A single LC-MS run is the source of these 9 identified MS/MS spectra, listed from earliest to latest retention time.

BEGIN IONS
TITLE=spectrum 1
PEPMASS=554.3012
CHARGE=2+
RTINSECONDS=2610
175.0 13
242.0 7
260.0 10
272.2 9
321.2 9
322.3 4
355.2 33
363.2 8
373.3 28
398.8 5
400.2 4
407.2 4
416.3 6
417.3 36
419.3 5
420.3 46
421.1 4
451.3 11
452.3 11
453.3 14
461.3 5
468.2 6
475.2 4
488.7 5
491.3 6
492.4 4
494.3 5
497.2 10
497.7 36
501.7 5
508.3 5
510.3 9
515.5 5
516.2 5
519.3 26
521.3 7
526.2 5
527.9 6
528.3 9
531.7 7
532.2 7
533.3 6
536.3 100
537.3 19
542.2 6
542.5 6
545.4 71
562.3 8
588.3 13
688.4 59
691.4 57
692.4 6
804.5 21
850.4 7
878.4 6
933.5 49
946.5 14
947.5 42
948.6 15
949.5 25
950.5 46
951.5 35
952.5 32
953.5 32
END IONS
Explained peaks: [(175.0, "y1 +R"), (417.3, "y3 +LE"), (688.4, "y6 +AAE"), (420.3, "b1 +[TMTpro]-D"), (491.3, "b2 +A"), (562.3, "b3 +A"), (691.4, "b4 +E"), (804.5, "b5 +L"), (933.5, "b6 +E"), (400.2, "y3-NH3"), (528.3, "y4-H2O"), (545.4, "parent-H2O++"), (421.1, "b1 isotope"), (692.4, "b4 isotope")]
ID: [TMTpro]-DAAELER (98%)

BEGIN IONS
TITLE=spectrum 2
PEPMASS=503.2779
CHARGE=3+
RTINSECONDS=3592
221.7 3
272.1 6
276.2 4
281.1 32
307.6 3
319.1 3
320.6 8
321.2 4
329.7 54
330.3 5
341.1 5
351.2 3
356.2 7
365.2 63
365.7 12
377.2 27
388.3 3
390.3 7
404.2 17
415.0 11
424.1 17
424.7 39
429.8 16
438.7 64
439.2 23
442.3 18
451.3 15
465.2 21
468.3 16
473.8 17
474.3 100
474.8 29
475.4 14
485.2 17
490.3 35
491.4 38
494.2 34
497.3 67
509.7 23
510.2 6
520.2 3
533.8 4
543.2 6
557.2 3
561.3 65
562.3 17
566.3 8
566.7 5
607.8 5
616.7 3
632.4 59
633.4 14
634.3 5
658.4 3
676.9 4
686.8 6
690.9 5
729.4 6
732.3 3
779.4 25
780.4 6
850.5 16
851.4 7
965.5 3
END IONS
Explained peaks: [(276.2, "y2 +TR"), (377.2, "y3 +T"), (490.3, "y4 +L"), (561.3, "y5 +A"), (281.1, "y5++"), (632.4, "y6 +A"), (779.4, "y7 +F"), (390.3, "y7++"), (850.5, "y8 +A"), (965.5, "y9 +D"), (533.8, "y10++ +T"), (442.3, "b1 +[TMTpro]-H"), (221.7, "b1++"), (658.4, "b3 +TD"), (329.7, "b3++"), (729.4, "b4 +A"), (365.2, "b4++"), (438.7, "b5++ +F"), (474.3, "b6++ +A"), (509.7, "b7++ +A"), (566.3, "b8++ +L"), (429.8, "b5-H2O++"), (465.2, "b6-H2O++"), (497.3, "parent-H2O+++"), (562.3, "y5 isotope"), (633.4, "y6 isotope"), (780.4, "y7 isotope"), (851.4, "y8 isotope")]
ID: [TMTpro]-HTDAFAALTTR (99%)

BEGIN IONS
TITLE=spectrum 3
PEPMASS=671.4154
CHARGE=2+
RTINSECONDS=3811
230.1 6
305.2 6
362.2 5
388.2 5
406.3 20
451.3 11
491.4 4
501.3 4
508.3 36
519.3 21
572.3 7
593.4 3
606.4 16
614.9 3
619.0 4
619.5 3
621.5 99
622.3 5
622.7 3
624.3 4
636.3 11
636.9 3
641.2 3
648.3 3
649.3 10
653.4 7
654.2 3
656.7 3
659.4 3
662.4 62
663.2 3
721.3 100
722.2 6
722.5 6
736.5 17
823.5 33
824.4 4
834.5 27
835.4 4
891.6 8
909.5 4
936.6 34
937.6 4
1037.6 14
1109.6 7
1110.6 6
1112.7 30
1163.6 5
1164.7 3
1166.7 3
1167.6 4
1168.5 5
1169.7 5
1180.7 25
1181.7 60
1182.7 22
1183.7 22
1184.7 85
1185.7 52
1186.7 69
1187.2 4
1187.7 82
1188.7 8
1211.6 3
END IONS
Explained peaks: [(451.3, "y1 +K[TMTpro]"), (508.3, "y2 +G"), (621.5, "y3 +L"), (736.5, "y4 +D"), (823.5, "y5 +S"), (936.6, "y6 +L"), (406.3, "b1 +[TMTpro]-T"), (519.3, "b2 +L"), (606.4, "b3 +S"), (721.3, "b4 +D"), (834.5, "b5 +L"), (891.6, "b6 +G"), (501.3, "b2-H2O"), (662.4, "parent-H2O++"), (622.3, "y3 isotope"), (722.2, "b4 isotope"), (824.4, "y5 isotope"), (835.4, "b5 isotope"), (937.6, "y6 isotope")]
ID: [TMTpro]-TLSDLGK[TMTpro] (99%)

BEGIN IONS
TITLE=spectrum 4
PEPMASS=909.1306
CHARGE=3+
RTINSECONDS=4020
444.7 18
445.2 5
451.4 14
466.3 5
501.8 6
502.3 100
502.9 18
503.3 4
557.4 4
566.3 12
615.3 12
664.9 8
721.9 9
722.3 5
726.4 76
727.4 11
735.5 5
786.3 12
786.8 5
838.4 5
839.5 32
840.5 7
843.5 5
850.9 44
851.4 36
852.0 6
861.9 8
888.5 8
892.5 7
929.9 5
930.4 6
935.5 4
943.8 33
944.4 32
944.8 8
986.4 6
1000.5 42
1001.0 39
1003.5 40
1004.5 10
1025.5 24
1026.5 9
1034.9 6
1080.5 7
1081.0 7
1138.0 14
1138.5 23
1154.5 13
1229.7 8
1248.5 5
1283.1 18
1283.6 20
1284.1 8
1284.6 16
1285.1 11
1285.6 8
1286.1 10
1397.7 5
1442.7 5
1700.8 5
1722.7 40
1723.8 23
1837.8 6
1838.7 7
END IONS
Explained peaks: [(451.4, "y1 +K[TMTpro]"), (566.3, "y2 +D"), (726.4, "y3 +C[Carbamidomethyl]"), (839.5, "y4 +I"), (1025.5, "y5 +W"), (1154.5, "y6 +E"), (1283.6, "y7 +E"), (1397.7, "y8 +N"), (1722.7, "y11 +PEV"), (861.9, "y11++"), (1837.8, "y12 +D"), (888.5, "b5"), (444.7, "b5++"), (1003.5, "b6 +D"), (502.3, "b6++"), (1229.7, "b8 +PE"), (615.3, "b8++"), (664.9, "b9++ +V"), (1442.7, "b10 +N"), (721.9, "b10++"), (786.3, "b11++ +E"), (1700.8, "b12 +E"), (850.9, "b12++"), (943.8, "b13++ +W"), (1000.5, "b14++ +I"), (1080.5, "b15++ +C[Carbamidomethyl]"), (1138.5, "b16++ +D"), (557.4, "b2-NH3"), (986.4, "b6-NH3"), (727.4, "y3 isotope"), (840.5, "y4 isotope"), (1004.5, "b6 isotope"), (1026.5, "y5 isotope"), (1723.8, "y11 isotope"), (1838.7, "y12 isotope")]
ID: [TMTpro]-RLAQDDPEVNEEWIC[Carbamidomethyl]DK[TMTpro] (99%)

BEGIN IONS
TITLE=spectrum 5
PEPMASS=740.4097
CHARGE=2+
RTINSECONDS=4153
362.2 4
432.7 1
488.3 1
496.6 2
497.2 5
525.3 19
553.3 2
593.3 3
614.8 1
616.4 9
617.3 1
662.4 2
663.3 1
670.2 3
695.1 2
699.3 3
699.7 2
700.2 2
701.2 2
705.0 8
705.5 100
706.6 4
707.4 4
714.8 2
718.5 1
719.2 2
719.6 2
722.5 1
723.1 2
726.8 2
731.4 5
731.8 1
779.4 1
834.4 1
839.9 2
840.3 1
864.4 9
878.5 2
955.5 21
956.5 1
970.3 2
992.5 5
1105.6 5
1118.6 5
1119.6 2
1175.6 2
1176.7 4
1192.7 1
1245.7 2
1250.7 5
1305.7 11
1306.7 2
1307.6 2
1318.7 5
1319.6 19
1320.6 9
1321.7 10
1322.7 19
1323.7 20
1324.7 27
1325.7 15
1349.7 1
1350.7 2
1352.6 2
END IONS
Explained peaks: [(488.3, "y4"), (616.4, "y5 +Q"), (955.5, "y8 +PIE"), (1118.6, "y9 +Y"), (362.2, "b1 +[TMTpro]-G"), (525.3, "b2 +Y"), (864.4, "b5 +PIE"), (992.5, "b6 +Q"), (1105.6, "b7 +L"), (1176.7, "b8 +A"), (1305.7, "b9 +E"), (497.2, "a2"), (707.4, "a4"), (731.4, "parent-H2O++"), (617.3, "y5 isotope"), (956.5, "y8 isotope"), (1119.6, "y9 isotope"), (1306.7, "b9 isotope")]
ID: [TMTpro]-GYPIEQLAER (99%)

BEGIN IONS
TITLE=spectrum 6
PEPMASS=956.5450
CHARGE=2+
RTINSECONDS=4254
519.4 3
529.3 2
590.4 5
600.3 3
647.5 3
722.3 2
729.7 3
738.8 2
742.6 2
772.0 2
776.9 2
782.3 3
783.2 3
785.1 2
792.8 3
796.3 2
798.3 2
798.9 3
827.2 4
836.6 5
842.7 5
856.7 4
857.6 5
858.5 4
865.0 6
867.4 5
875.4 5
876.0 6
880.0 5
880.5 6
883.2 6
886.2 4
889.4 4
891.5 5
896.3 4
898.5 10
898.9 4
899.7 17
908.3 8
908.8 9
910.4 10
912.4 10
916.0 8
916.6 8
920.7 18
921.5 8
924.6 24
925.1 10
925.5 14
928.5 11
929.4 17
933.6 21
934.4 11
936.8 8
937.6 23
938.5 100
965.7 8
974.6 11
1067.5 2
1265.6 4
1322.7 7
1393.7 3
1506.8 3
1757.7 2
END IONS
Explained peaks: [(529.3, "y5"), (600.3, "y6 +A"), (1067.5, "y11"), (1265.6, "y13 +PT"), (1322.7, "y14 +G"), (1393.7, "y15 +A"), (1506.8, "y16 +L"), (519.4, "b2 +[TMTpro]-TL"), (590.4, "b3 +A"), (647.5, "b4 +G")]
ID: [TMTpro]-TLAGPTDPIAAAPGSIR (90%)

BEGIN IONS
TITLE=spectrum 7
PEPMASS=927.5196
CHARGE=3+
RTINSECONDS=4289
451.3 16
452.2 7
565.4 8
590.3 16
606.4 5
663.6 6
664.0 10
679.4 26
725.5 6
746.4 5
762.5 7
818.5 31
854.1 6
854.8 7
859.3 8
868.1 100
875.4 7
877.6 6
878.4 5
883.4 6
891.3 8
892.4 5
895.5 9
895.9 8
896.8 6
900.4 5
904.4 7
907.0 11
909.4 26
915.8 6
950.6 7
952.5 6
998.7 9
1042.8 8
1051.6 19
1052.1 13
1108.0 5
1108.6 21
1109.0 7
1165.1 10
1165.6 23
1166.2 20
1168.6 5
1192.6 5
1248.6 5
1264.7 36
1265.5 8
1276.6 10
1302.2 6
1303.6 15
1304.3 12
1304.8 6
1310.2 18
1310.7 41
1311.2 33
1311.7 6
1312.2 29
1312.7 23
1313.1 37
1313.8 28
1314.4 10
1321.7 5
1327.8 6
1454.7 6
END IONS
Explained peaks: [(451.3, "y1 +K[TMTpro]"), (998.7, "y3 +K[TMTpro]D"), (952.5, "y11++"), (1051.6, "y13++ +PT"), (1165.1, "y15++ +LN"), (565.4, "b2 +[TMTpro]-FL"), (679.4, "b3 +N"), (877.6, "b5 +PT"), (606.4, "b8++ +GNY"), (1454.7, "b10 +NE"), (1108.0, "b14++"), (762.5, "b11-H2O++")]
ID: [TMTpro]-FLNPTGNYNESQIK[TMTpro]DK[TMTpro] (99%)

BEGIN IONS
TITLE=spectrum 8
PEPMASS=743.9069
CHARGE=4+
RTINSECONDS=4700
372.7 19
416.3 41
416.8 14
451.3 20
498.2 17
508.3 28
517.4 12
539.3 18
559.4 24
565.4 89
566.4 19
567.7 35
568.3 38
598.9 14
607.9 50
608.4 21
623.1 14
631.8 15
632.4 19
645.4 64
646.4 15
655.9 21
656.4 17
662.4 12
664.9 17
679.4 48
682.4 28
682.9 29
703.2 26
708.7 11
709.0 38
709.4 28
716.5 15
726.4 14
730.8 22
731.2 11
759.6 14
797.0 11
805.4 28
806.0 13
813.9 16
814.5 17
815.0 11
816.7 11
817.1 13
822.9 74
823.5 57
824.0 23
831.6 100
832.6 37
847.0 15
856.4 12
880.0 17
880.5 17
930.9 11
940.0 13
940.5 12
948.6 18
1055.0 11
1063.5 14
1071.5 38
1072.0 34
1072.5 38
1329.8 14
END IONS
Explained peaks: [(451.3, "y1 +K[TMTpro]"), (508.3, "y2 +G"), (565.4, "y3 +G"), (679.4, "y4 +N"), (539.3, "y7++ +PDW"), (567.7, "y8++ +G"), (631.8, "y9++ +Q"), (682.4, "y10++ +T"), (822.9, "y13++ +PAL"), (880.5, "y14++ +N"), (1071.5, "y18++"), (517.4, "b2 +[TMTpro]-LV"), (645.4, "b3 +Q"), (831.6, "b5 +VS"), (607.9, "b9++"), (805.4, "b13++"), (948.6, "b16++ +TQG"), (1055.0, "b18++ +PD"), (662.4, "y4-NH3"), (847.0, "b14-H2O++"), (716.5, "a4"), (566.4, "y3 isotope"), (646.4, "b3 isotope"), (832.6, "b5 isotope")]
ID: [TMTpro]-LVQVSPANTNPALTQGPDWNGGK[TMTpro] (99%)

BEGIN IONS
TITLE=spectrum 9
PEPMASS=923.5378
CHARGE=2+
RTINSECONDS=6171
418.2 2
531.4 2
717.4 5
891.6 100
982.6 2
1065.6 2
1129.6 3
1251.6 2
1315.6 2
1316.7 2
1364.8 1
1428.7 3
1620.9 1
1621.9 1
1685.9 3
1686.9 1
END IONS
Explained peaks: [(1129.6, "y9"), (1315.6, "y11 +AD"), (1428.7, "y12 +I"), (418.2, "b1 +[TMTpro]-L"), (531.4, "b2 +I"), (717.4, "b4 +AD"), (1316.7, "b9")]
ID: [TMTpro]-LIADM[Oxidation]PILELIER (90%)

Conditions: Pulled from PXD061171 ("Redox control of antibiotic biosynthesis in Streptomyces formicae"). Species sampled: Streptomyces formicae. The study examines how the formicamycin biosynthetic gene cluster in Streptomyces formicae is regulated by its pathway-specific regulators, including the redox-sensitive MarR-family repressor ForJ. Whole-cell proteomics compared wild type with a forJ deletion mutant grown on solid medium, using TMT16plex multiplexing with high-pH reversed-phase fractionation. Recorded for this sample: material: whole-cell biomass; medium: SFM agar; time: 5 days growth. Enzyme: trypsin. Fragmentation: CID; instrument: Orbitrap Eclipse. Expect fragment mass errors of up to 0.5 m/z.